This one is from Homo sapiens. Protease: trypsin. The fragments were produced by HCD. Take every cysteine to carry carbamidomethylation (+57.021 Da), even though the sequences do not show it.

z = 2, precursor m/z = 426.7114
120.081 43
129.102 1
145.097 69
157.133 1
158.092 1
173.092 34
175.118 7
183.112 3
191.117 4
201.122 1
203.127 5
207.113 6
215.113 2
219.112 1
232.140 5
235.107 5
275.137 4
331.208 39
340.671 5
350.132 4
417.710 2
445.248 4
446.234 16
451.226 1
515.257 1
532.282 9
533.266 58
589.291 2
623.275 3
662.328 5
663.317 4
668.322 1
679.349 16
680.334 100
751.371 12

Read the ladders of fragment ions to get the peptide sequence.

The precursor at m/z 426.7114, charge 2+, has a neutral mass of 851.408 Da.

y ladder, read from the C-terminal end, beginning with water plus a proton (19.018):
y1 175.118: +156.100 = R
y2 232.140: +57.022 = G
y3 331.208: +99.068 = V
y4 446.234: +115.026 = possibly D
y5 533.266: +87.032 = S
y6 680.334: +147.068 = F
y7 751.371: +71.037 = A
Remainder from the last y ion to MH+: 101.04 = T

Reading, N- to C-terminus: TAFS(115.026 Da)VGR (unresolved stretches are given as masses).

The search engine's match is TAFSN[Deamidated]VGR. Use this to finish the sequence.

Gap 115.026 -> N[Deamidated] (115.027)
Whole peptide: calculated 851.414 Da, measured 851.408.

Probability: 0.99
Labelled peaks: 120.081 -> imm F, 145.097 -> a2, 158.092 -> y1-NH3, 173.092 -> b2, 175.118 -> y1, 191.117 -> int AF-CO, 207.113 -> int FS-CO, 215.113 -> y2-NH3, 219.112 -> int AF, 232.140 -> y2, 235.107 -> int FS, 331.208 -> y3, 340.671 -> y6^2, 350.132 -> int FSN[Deamidated], 417.710 -> precursor-H2O^2, 446.234 -> y4, 515.257 -> y5-H2O, 533.266 -> y5, 662.328 -> y6-H2O, 680.334 -> y6, 751.371 -> y7